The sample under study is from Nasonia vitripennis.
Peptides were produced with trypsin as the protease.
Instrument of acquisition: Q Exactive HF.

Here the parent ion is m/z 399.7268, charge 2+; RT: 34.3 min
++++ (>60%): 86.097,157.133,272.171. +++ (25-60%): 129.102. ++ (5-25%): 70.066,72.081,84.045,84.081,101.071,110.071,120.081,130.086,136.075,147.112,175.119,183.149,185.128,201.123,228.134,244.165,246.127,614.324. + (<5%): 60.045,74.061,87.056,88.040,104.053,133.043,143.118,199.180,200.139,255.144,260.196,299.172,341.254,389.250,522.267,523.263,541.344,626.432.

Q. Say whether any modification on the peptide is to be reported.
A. Nope.

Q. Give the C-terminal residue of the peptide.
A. R = arginine.

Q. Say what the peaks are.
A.
y1 175.119
y2 272.171
y5 614.324
b2 185.128
b3 299.172
y2-NH3 255.144
a2 157.133
int IN-CO 200.139
int IN 228.134
immonium P 70.066
immonium L/I 86.097
immonium N 87.056
immonium D 88.040

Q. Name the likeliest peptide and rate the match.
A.
- AINLDPR	90%

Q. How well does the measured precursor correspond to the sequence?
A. m/z calculated: 399.7271. Resulting error: -0.6 ppm.